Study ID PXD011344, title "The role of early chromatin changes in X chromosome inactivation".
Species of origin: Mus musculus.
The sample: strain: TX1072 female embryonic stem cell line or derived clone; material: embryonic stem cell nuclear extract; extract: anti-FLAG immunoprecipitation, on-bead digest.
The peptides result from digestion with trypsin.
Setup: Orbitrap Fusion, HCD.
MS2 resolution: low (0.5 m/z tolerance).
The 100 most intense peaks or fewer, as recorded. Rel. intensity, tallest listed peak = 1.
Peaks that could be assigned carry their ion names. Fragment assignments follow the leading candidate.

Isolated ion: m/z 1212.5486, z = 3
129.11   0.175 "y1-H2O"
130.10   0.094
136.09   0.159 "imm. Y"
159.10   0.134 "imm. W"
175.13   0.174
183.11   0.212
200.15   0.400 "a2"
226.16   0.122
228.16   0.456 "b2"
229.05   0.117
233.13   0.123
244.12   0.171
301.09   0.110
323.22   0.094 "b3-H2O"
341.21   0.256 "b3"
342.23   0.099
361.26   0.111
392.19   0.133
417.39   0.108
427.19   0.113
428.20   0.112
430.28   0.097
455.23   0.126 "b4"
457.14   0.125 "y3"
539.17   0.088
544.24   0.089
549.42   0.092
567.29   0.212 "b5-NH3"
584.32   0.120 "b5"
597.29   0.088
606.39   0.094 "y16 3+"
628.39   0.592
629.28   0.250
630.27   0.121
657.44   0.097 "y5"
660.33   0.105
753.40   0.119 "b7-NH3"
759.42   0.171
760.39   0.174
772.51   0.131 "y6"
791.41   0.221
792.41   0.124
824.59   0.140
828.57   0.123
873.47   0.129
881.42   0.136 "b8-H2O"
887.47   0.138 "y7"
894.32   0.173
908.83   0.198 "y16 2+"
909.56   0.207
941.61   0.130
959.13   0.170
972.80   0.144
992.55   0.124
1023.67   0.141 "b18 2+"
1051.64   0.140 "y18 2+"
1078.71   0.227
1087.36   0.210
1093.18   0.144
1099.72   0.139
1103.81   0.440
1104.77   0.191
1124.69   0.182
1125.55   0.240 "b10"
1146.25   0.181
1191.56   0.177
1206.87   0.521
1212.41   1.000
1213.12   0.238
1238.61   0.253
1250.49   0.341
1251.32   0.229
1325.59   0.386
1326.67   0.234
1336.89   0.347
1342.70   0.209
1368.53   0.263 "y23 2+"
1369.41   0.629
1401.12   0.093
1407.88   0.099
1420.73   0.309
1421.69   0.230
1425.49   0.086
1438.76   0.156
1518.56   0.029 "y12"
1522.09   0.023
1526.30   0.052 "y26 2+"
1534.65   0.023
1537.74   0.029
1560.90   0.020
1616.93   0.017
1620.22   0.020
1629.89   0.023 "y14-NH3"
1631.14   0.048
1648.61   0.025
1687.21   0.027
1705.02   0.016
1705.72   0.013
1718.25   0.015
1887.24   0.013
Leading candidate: QVINEGEEPENFFWVGIGAQKPYDDDAEYM(+15.99)K selected as M+1
Estimated confidence: 90%
Modifications: oxidation on M30
Protein: Protein flightless-1 homolog (Flii, Q9JJ28)
Protein's organism: Mus musculus
Order not fixed by the main ion series: Q1-V2, G6-E8, P9-E10, N11-F13, W14-V15, G16-G18, Q20-D24, A27-E28, Y29-K31